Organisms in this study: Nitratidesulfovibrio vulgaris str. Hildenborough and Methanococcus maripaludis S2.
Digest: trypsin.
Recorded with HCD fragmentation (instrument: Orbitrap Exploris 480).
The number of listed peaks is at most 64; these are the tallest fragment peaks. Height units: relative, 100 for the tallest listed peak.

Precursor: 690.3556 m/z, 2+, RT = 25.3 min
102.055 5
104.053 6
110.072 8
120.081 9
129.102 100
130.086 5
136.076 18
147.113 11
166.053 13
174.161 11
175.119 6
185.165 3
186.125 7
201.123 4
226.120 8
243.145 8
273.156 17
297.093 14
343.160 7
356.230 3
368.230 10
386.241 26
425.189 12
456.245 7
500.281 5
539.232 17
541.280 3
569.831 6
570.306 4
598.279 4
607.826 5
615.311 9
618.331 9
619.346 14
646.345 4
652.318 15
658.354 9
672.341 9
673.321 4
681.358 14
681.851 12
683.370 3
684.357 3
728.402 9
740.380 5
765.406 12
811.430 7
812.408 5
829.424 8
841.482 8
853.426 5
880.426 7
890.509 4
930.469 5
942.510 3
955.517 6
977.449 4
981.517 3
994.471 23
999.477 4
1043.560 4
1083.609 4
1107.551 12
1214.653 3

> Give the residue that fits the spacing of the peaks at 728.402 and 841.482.
Spacing 113.080 -> leucine or isoleucine (L/I), residue mass 113.084.

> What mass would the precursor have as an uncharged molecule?
The m/z less the proton mass (1.00728), all multiplied by 2, is 1378.697 Da.

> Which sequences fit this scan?
SGKINDLLNKMM(ox)
Match probability: 0.99

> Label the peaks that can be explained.
166.053 y1
297.093 y2
425.189 y3
539.232 y4
652.318 y5
765.406 y6
880.426 y7
994.471 y8
1107.551 y9
618.331 y10^2
273.156 b3
386.241 b4
500.281 b5
615.311 b6
728.402 b7
841.482 b8
955.517 b9
1083.609 b10
1214.653 b11
607.826 b11^2
102.055 y1-CH4SO
930.469 y8-CH4SO
977.449 y8-NH3
1043.560 y9-CH4SO
368.230 b4-H2O
598.279 b6-NH3
658.354 parent-CH4SO^2
681.358 parent-H2O^2
681.851 parent-NH3^2
186.125 int. GK
243.145 int. NK
343.160 int. IND
356.230 int. KIN
456.245 int. INDL
104.053 imm M

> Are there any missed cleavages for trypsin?
No cut occurred after K3 and K10, so the count is 2.

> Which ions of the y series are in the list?
y1, y2, y3, y4, y5, y6, y7, y8, y9 and y10.

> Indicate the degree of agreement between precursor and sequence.
The theoretical m/z is 690.3547, which gives an error of +1.3 ppm.